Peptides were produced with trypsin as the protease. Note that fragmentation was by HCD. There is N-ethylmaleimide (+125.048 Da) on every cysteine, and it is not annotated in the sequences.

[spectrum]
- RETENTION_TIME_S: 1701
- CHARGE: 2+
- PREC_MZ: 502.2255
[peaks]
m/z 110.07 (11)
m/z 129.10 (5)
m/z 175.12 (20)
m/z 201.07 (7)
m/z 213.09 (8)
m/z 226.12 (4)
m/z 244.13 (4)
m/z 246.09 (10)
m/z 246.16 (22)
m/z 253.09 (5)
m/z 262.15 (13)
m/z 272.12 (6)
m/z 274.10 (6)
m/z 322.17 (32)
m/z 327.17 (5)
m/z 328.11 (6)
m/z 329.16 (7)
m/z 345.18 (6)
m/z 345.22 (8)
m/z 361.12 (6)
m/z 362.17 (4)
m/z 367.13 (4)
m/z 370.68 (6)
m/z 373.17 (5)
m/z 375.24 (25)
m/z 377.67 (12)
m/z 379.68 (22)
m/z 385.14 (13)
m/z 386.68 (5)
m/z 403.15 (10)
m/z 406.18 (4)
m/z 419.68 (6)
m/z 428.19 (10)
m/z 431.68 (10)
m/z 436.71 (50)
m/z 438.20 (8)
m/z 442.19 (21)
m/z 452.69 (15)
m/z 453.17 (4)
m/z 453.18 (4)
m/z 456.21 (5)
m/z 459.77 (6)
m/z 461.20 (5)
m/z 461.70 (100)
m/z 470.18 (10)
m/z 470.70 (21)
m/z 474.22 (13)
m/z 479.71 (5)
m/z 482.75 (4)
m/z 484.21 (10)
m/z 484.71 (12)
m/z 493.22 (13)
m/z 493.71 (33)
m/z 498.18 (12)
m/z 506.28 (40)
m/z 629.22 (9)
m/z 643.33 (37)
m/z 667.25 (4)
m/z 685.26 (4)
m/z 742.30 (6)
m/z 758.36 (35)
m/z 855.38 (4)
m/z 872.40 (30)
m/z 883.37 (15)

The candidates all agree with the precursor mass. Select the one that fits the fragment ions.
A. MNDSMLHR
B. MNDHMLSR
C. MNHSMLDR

B (MNDHMLSR).

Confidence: 0.99
Assignments: {"Imm-H": 110.07, "y1": 175.12, "b2": 246.09, "int. DH": 253.09, "y2": 262.15, "y5++": 322.17, "b3": 361.12, "y6-H2O++": 370.68, "y3": 375.24, "y6++": 379.68, "y7-NH3++": 428.19, "y7++": 436.71, "a4": 470.18, "parent-H2O++": 493.22, "parent-NH3++": 493.71, "b4": 498.18, "y4": 506.28, "b5": 629.22, "y5": 643.33, "b6": 742.30, "y6": 758.36, "y7-NH3": 855.38, "y7": 872.40}